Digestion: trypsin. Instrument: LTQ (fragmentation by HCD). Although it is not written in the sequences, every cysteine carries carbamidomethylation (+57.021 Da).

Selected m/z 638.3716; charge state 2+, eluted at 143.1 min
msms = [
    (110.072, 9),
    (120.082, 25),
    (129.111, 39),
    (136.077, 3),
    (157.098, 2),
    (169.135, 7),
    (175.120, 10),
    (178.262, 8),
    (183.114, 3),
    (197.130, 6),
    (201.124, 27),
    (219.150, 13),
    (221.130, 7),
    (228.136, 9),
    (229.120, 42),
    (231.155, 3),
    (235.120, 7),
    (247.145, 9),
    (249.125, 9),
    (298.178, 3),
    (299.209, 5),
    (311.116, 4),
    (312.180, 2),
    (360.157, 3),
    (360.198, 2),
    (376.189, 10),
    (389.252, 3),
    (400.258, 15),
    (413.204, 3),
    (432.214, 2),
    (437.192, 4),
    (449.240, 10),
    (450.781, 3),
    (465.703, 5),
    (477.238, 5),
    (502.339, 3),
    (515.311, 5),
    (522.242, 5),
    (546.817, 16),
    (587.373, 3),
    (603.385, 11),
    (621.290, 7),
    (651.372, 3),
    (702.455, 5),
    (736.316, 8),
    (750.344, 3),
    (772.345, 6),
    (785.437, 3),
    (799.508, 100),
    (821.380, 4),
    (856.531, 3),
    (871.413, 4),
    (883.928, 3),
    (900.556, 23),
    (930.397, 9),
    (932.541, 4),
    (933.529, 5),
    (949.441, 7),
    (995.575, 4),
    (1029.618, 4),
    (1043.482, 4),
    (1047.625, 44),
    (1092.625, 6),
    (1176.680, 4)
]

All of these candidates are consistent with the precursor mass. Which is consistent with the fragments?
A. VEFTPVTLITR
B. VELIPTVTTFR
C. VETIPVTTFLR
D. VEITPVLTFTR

The answer is A.

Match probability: 0.99
Assignments:
799.508 → y7+
1047.625 → y9+
229.120 → b2+
201.124 → a2+
120.082 → immonium F
900.556 → y8+
400.258 → y7++
603.385 → y5+
449.240 → a4+
376.189 → b3+
175.120 → y1+
249.125 → FT internal
169.135 → PV-CO internal
221.130 → FT-CO internal
197.130 → PV internal
515.311 → y9-H2O++
702.455 → y6+
477.238 → b4+
1029.618 → y9-H2O+
389.252 → y3+
450.781 → y8++
298.178 → TPV internal
502.339 → y4+